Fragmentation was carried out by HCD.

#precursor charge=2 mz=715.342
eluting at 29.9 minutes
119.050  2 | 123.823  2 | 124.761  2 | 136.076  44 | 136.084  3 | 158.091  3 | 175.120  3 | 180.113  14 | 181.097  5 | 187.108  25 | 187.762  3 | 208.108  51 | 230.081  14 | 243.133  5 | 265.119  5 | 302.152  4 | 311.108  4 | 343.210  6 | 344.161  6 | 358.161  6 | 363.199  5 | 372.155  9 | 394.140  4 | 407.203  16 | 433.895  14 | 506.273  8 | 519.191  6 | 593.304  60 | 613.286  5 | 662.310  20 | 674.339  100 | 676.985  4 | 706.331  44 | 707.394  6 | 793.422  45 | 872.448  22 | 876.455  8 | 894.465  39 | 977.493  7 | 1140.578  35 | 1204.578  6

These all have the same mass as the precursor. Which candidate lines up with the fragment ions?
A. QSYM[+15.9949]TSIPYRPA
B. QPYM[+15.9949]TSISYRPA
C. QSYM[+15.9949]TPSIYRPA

B. Matched b and y fragment ions: 3 for A, 7 for B and 3 for C.

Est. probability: 99%
Fragment annotation:
136.076 immonium Y
187.108 y2
208.108 b2-H2O
311.108 internal YM[+15.9949]
343.210 y3
372.155 b3-NH3
407.203 internal SYR
506.273 y4
519.191 b4-NH3
593.304 y5
613.286 b10-H2O^2+
662.310 b11-NH3^2+
793.422 y7
876.455 y8-H2O
894.465 y8
1204.578 y10